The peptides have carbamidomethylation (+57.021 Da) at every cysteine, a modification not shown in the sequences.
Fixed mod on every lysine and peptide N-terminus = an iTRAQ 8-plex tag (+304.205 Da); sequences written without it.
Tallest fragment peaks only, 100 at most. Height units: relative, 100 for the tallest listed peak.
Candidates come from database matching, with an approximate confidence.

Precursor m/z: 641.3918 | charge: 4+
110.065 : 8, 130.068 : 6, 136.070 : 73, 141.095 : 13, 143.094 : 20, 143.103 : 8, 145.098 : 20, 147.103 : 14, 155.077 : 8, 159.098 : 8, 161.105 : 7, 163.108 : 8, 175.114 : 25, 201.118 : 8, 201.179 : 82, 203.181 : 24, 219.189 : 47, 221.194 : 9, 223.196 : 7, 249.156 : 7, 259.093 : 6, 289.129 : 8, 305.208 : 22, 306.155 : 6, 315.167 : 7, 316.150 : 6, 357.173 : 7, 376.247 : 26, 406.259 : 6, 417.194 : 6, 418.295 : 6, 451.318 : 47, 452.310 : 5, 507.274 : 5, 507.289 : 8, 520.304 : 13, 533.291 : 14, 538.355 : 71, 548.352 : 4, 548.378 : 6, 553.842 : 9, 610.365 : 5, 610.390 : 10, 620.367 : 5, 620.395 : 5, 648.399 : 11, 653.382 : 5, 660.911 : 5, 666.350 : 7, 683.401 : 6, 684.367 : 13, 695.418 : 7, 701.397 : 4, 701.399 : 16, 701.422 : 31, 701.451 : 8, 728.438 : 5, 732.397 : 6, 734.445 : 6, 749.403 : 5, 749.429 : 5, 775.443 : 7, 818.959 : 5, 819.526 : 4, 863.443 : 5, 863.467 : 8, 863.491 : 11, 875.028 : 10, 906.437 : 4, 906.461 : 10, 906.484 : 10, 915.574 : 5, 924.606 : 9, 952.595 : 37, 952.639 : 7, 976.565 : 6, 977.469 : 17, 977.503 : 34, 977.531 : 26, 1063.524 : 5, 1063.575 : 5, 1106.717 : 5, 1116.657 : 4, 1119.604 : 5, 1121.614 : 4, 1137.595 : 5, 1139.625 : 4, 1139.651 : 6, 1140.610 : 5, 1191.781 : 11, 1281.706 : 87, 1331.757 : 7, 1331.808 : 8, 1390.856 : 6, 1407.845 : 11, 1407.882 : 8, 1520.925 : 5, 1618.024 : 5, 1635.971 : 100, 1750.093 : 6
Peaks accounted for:
451.32: y(1)+
538.36: y(2)+
701.42: y(3)+
406.26: b(1)+
520.30: b(2)+
952.60: b(3)+
553.84: b(5)++
610.39: b(6)++
660.91: b(7)++
1407.85: b(8)+
1520.93: b(9)+
1635.97: b(10)+
875.03: b(11)++
683.40: y(3)-H2O+
695.42: b(8)-H2O++
924.61: a(3)+
316.15: int(SLD)
Best candidate: TNKPGITSLDILYSK
Certainty: high
Lower-ranked matches: none close
PTMs: only the fixed ones | Chemical formula: C95[13C]21H196N27[15N]3O33 | Calculated mass: 2561.5197 Da | Matched intensity: 28% | Neutral mass: 2561.538 Da

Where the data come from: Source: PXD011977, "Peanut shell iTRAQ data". Taxonomy: Arachis hypogaea. Experimental condition: run type: fraction series; material: shell; extract: high-pH reversed-phase peptide fraction; itraq channels: mixed treatment conditions. Proteolysis: trypsin. Data were collected on TripleTOF 5600.